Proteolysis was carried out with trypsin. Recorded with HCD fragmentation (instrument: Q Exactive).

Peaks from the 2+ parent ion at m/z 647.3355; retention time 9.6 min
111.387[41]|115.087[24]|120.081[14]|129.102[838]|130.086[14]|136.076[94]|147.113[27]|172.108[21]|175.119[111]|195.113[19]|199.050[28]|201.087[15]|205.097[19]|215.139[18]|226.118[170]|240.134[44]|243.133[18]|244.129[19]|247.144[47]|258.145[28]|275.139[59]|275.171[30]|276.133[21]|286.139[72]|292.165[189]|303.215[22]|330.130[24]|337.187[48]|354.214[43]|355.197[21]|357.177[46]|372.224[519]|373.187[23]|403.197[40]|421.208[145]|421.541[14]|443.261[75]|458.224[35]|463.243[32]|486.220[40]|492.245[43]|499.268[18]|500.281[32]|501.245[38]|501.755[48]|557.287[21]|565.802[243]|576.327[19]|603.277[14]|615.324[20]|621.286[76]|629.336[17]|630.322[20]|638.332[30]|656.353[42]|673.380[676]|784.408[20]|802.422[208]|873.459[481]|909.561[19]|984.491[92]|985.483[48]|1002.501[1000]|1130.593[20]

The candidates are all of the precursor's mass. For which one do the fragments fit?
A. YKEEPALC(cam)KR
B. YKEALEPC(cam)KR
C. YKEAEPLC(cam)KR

C, namely YKEAEPLC(cam)KR. Ion types: b and y; matched: 11 for A, 12 for B and 15 for C.

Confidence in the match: 0.99
Explained peaks: 136.076 [imm(Y)], 175.119 [y1], 201.087 [int. EA], 240.134 [int. KE-H2O], 258.145 [int. KE], 275.139 [b2-NH3], 292.165 [b2], 303.215 [y2], 330.130 [int. EAE], 403.197 [b3-H2O], 421.208 [b3], 458.224 [int. KEAE], 463.243 [y3], 492.245 [b4], 499.268 [int. PLC(cam)K], 501.755 [y8 2+], 557.287 [y9-NH3 2+], 565.802 [y9 2+], 576.327 [y4], 603.277 [b5-H2O], 621.286 [b5], 638.332 [prec-H2O 2+], 656.353 [y5-NH3], 673.380 [y5], 784.408 [y6-H2O], 802.422 [y6], 873.459 [y7], 984.491 [y8-H2O], 985.483 [y8-NH3], 1002.501 [y8], 1130.593 [y9]